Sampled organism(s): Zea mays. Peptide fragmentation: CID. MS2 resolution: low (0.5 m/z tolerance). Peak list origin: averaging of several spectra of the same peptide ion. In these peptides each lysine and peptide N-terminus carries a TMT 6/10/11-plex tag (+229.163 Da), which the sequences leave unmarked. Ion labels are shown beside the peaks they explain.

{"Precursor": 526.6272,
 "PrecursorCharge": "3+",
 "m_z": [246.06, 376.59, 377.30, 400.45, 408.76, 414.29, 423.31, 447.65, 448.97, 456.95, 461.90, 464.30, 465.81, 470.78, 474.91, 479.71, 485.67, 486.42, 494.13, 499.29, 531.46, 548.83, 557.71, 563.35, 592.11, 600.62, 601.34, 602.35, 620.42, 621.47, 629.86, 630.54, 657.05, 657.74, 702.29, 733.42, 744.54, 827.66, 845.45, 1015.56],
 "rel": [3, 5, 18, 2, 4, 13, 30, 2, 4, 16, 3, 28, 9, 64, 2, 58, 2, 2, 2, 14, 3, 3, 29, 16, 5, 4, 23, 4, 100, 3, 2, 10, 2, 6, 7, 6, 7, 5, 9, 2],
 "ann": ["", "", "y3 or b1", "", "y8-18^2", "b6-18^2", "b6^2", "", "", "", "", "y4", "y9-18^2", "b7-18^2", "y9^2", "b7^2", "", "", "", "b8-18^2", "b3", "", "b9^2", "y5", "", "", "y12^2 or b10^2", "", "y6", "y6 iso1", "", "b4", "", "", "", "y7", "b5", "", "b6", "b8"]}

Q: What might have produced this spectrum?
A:
* FPGVNTLGVSMAR	0.99

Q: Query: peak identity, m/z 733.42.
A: At m/z 733.42: y7, corresponding to the last 7 residues (LGVSMAR), charge 1+.

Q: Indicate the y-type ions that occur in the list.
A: y4, y5, y6, y7 and y9.

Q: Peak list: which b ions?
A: b3, b4, b5, b6, b7, b8 and b9.